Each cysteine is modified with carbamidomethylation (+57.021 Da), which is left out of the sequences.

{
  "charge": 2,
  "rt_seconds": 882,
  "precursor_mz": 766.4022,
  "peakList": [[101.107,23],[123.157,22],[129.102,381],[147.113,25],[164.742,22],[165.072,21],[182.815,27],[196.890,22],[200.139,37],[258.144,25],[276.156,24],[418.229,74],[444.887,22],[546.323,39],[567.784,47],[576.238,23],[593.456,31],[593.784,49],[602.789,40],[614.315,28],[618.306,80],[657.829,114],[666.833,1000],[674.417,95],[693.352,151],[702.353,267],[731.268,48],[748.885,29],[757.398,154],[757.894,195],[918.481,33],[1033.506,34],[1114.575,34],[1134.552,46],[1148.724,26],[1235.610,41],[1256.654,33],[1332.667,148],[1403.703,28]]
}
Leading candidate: KAPTTDEDKKAAEK [very high, 99%]
Modifications: none
Elemental formula: C64H110N18O25
Precursor mass error: +0.6 ppm
Backbone bonds with an ion: 11 of 13
Precursor neutral mass: 1530.790 Da
Ions assigned: 147.113 is y1; 276.156 is y2; 418.229 is y4; 546.323 is y5; 674.417 is y6; 918.481 is y8; 1033.506 is y9; 1134.552 is y10; 567.784 is y10++; 1235.610 is y11; 618.306 is y11++; 1332.667 is y12; 666.833 is y12++; 1403.703 is y13; 702.353 is y13++; 200.139 is b2; 614.315 is b6; 1114.575 is b10; 1256.654 is b12; 693.352 is b13++; 129.102 is y1-H2O; 258.144 is y2-H2O; 657.829 is y12-H2O++; 101.107 is a1; 757.398 is p-H2O++; 757.894 is p-NH3++

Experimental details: Organism(s): Homo sapiens. Sample conditions: material: cell line; strain: OVCA433. Proteins were proteolysed with trypsin. Fragmentation was done with HCD.